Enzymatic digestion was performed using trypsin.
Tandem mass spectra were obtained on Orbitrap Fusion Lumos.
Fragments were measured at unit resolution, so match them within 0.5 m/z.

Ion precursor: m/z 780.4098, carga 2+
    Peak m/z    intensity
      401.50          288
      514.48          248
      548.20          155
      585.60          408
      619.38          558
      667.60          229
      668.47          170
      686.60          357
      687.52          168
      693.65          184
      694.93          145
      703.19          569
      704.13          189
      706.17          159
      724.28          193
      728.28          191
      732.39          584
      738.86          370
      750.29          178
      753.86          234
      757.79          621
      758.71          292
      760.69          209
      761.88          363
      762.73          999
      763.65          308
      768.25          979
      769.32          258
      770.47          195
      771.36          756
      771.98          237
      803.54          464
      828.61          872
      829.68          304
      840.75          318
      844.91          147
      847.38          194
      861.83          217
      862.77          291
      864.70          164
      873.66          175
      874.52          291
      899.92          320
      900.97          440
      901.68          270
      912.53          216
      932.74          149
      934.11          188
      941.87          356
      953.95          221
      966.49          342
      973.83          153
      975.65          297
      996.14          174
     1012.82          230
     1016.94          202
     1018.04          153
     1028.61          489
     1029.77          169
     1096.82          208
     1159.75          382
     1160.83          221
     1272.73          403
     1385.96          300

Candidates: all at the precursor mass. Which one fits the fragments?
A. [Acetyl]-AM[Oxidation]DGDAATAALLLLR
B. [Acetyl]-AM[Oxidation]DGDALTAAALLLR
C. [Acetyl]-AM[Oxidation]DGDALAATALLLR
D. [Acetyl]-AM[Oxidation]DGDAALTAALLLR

C - [Acetyl]-AM[Oxidation]DGDALAATALLLR. Count the b and y ions that match: 12 for A, 14 for B, 18 for C and 14 for D.

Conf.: very high, 99%
Marked peaks:
- y8, 828.61
- precursor-H2O²⁺, 771.36
- y7, 757.79
- b7, 732.39
- b6, 619.38
- b11-H2O, 1028.61
- b8, 803.54
- y5, 585.60
- b13, 1272.73
- b12, 1159.75
- y6, 686.60
- y9, 941.87
- y8 isotope, 829.68
- b14, 1385.96
- b10, 975.65
- y7 isotope, 758.71
- b9, 874.52
- y3, 401.50
- y4, 514.48
- y10, 1012.82
- b12 isotope, 1160.83
- y14²⁺, 724.28
- b11-H2O isotope, 1029.77
- y6 isotope, 687.52
- b5, 548.20